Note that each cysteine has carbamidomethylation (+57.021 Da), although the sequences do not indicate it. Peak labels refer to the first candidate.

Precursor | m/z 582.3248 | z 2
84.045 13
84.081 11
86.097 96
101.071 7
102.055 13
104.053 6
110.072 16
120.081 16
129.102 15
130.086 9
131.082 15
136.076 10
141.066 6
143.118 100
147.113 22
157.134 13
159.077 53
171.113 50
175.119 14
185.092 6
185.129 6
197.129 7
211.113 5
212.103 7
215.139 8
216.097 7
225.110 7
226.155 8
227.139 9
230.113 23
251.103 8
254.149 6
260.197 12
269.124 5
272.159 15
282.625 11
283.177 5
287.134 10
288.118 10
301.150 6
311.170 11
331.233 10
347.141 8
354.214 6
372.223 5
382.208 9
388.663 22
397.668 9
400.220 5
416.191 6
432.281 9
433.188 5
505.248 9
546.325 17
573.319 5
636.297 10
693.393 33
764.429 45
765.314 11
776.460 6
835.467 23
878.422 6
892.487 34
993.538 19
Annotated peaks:
84.081,immonium K-NH3
86.097,immonium L/I
120.081,immonium F
129.102,y1-H2O
130.086,y1-NH3
131.082,internal TG-CO
141.066,internal TG-H2O
143.118,a2
147.113,y1
157.134,internal AL-CO
159.077,internal TG
171.113,b2
185.129,internal AL
197.129,internal LT-H2O
212.103,internal TGA-H2O
215.139,internal LT
216.097,internal NT
230.113,internal TGA
254.149,b3-H2O
260.197,y2
269.124,internal NTA-H2O
272.159,b3
287.134,internal NTA
301.150,internal TGAA
311.170,b4-H2O
331.233,y3
372.223,a5
382.208,b5-H2O
400.220,b5
432.281,y4
546.325,y5
573.319,parent-H2O(2+)
693.393,y6
764.429,y7
835.467,y8
892.487,y9
993.538,y10
Best hit: GLTGAAFNTALK [99%]
Formula: C52H86N14O16
Precursor error: +0.4 ppm
Matched intensity: 75%
Protein's organism: Myxococcus xanthus
Measured neutral mass: 1162.635 Da
Order not fixed by the main ion series: G1-L2

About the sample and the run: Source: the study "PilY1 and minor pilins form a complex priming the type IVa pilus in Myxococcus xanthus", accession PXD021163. In terms of species, the sample is from Myxococcus xanthus DK 1622. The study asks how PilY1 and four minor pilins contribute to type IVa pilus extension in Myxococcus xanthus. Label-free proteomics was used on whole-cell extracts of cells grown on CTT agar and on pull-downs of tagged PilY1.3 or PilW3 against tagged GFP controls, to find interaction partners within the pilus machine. Sample conditions: strain: DK1622 derivative. The sample was digested using trypsin. The spectra were recorded on Q Exactive.